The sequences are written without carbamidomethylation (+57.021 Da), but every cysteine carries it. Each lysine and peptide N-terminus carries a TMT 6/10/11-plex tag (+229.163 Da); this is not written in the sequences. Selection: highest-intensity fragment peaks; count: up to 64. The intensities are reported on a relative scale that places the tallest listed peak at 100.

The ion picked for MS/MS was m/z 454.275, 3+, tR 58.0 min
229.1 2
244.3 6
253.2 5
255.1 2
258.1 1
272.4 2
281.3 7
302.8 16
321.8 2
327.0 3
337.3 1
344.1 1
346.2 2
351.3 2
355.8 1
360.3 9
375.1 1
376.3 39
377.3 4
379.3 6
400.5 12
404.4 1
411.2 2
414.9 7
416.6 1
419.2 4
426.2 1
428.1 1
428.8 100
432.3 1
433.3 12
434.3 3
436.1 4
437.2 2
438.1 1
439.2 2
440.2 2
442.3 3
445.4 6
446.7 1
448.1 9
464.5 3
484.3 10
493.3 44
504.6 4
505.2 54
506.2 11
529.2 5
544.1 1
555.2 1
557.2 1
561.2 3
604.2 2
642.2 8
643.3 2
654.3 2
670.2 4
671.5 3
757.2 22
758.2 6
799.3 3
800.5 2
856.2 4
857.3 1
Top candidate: EGLLDVEK - 98%
Modified residues: only the fixed ones
Calculated monoisotopic mass: 1359.8015 Da
Intensity explained: 71%
Cleavages seen: 5 of 7
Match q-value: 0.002
Species: Mus musculus
Order not fixed by the main ion series: E1-L3
Peak annotations: y3++ (302.8), y4++ (360.3), y1+ (376.3), y1+ isotope (377.3), b6++ (428.8), precursor-H2O+++ (448.1), b7-H2O++ (484.3), b7++ (493.3), y2+ (505.2), y2+ isotope (506.2), b3+ (529.2), y3+ (604.2), b4+ (642.2), b4+ isotope (643.3), b5+ (757.2), b5+ isotope (758.2), b6+ (856.2), b6+ isotope (857.3)

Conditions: Source species: Mus musculus. Peptides were produced with trypsin as the protease. The method of fragmentation was CID. The fragment scans are low resolution (about ±0.5 m/z).